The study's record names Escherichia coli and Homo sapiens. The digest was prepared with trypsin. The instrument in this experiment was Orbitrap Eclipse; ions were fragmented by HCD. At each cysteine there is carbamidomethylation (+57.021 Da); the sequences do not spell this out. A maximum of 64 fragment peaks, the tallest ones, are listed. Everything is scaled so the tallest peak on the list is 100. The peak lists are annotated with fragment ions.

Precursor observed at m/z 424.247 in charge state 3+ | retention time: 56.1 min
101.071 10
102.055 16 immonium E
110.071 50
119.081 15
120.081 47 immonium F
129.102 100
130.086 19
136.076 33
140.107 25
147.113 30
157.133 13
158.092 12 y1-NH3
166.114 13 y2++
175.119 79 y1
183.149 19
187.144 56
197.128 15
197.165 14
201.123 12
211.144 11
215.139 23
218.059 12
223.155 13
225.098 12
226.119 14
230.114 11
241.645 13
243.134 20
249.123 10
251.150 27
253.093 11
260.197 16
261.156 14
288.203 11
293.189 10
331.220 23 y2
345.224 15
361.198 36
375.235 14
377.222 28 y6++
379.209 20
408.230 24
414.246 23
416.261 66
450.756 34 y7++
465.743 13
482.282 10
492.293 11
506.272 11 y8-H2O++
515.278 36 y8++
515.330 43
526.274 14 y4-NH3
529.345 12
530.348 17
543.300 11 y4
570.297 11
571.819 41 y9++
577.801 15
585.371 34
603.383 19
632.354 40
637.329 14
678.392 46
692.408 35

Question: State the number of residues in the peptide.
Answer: Residue count: 10.

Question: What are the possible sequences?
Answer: KIEFPLPDRR
Certainty: 0.99
Also possible: none